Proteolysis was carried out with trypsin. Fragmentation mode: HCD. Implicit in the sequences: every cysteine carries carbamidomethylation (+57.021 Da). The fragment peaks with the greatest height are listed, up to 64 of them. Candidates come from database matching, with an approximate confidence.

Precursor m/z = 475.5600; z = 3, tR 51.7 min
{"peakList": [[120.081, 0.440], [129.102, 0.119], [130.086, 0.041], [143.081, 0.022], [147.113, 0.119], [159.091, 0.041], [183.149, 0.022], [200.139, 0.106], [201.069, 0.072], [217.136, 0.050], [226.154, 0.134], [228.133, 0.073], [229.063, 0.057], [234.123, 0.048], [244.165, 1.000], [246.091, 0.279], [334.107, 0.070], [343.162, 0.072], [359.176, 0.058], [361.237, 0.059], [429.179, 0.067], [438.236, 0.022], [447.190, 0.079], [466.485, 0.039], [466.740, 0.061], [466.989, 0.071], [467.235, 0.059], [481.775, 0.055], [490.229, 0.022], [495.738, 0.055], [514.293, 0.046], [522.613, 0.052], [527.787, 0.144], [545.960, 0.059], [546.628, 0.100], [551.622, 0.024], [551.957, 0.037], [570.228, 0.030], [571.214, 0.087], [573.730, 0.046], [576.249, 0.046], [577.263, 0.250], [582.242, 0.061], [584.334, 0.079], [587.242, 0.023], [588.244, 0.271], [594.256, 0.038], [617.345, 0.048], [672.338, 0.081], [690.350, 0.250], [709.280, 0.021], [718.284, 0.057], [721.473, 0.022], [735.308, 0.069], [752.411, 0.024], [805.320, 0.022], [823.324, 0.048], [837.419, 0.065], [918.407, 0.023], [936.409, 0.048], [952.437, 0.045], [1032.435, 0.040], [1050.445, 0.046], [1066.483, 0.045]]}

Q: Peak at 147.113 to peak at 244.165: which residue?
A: With a residue mass of 97.053, proline (P) matches the gap of 97.052.

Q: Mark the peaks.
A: imm F at 120.081; y1-H2O+ at 129.102; y1-NH3+ at 130.086; y1+ at 147.113; internal NL-CO at 200.139; y2-H2O+ at 226.154; internal NL at 228.133; b2-NH3+ at 229.063; y2+ at 244.165; b2+ at 246.091; internal SMD at 334.107; internal LND at 343.162; b3+ at 359.176; internal ISMD at 447.190; y4+ at 490.229; b5-H2O+ at 570.228; b5-NH3+ at 571.214; y5+ at 577.263; b5+ at 588.244; y6-H2O+ at 672.338; y6+ at 690.350; b6-NH3+ at 718.284; b6+ at 735.308; y7+ at 837.419; b8-NH3+ at 918.407; y8+ at 952.437; b9+ at 1066.483

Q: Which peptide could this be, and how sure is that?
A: MNLNDFISMDPK
Reliability: 0.90

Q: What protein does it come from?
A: Protein N-terminal glutamine amidohydrolase (NTAQ1, Q96HA8), residues 173 to 184.

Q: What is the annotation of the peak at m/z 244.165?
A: At m/z 244.165 the ion is y2+, which denotes the last 2 residues (PK), charge 1+.

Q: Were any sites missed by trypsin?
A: None were missed.